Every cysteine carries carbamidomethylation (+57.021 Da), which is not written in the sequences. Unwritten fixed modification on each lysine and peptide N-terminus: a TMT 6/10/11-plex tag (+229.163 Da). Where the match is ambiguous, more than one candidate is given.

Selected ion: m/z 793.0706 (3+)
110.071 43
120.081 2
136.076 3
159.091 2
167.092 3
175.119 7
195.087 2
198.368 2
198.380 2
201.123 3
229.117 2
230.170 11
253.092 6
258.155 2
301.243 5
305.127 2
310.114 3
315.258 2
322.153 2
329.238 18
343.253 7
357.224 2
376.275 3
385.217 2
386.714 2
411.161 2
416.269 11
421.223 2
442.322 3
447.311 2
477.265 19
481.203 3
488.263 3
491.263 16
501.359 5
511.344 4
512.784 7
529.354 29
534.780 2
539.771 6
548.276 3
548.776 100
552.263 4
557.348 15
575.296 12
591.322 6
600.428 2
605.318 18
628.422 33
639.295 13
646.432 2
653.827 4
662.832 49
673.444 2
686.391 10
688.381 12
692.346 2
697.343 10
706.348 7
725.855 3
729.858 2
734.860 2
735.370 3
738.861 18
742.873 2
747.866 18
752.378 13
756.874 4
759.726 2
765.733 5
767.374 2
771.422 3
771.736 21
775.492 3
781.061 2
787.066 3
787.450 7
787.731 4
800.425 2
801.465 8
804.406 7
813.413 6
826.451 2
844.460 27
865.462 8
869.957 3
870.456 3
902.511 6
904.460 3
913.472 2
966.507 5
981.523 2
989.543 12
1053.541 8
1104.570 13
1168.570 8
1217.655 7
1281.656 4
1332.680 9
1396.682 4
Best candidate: IVDETGHDLDSTLLSMVM(+15.99)R (high, 99%)
Mods: oxidation on M18 | Molecular formula: C97[13C]4H170N25[15N]O35S2 | Calculated monoisotopic mass: 2376.1868 Da | Error: +1.3 ppm | Share of listed intensity explained: 76% | Bonds covered: 17 of 18 | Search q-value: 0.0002 | Neutral mass: 2376.190 Da
Marked peaks: [(110.07, "imm. H"), (167.09, "int. GH-CO"), (175.12, "y1"), (195.09, "int. GH"), (201.12, "int. LS"), (229.12, "int. DL"), (230.17, "whole tag"), (253.09, "int. HD"), (258.16, "y2-CH4SO"), (305.13, "y2-NH3"), (310.11, "int. GHD"), (315.26, "a1"), (322.15, "y2"), (343.25, "b1"), (357.22, "y3-CH4SO"), (411.16, "int. TGHD"), (421.22, "y3"), (442.32, "b2"), (481.20, "int. HDLD"), (488.26, "y4-CH4SO"), (491.26, "b7^2"), (529.35, "a3"), (539.77, "b8-H2O^2"), (548.78, "b8^2"), (552.26, "y4"), (557.35, "b3"), (575.30, "y5-CH4SO"), (605.32, "b9^2"), (639.30, "y5"), (653.83, "b10-H2O^2"), (662.83, "b10^2"), (686.39, "b4"), (688.38, "y6-CH4SO"), (697.34, "b11-H2O^2"), (706.35, "b11^2"), (735.37, "y13-CH4SO^2"), (747.87, "b12-H2O^2"), (752.38, "y6"), (756.87, "b12^2"), (767.37, "y13^2"), (771.74, "p-CH4SO^3"), (787.07, "p-H2O^3"), (801.47, "y7-CH4SO"), (804.41, "b13-H2O^2"), (813.41, "b13^2"), (826.45, "b6-H2O"), (844.46, "b6"), (865.46, "y7"), (869.96, "b14^2"), (870.46, "b14^2 iso1"), (902.51, "y8-CH4SO"), (904.46, "b15-H2O^2"), (913.47, "b15^2"), (966.51, "y8"), (981.52, "b7"), (989.54, "y9-CH4SO"), (1053.54, "y9"), (1104.57, "y10-CH4SO"), (1168.57, "y10"), (1217.66, "y11-CH4SO"), (1281.66, "y11"), (1332.68, "y12-CH4SO"), (1396.68, "y12")]

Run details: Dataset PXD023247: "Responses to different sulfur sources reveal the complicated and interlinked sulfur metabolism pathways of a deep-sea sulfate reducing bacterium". This one is from Oceanidesulfovibrio marinus. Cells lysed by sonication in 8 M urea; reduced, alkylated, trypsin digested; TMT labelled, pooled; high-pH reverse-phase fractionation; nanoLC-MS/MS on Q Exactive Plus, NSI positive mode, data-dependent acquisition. Conditions of this sample: run type: fraction series; strain: CS1; material: cells. Peptides were produced with trypsin as the protease. Recorded with HCD fragmentation (instrument: Q Exactive Plus).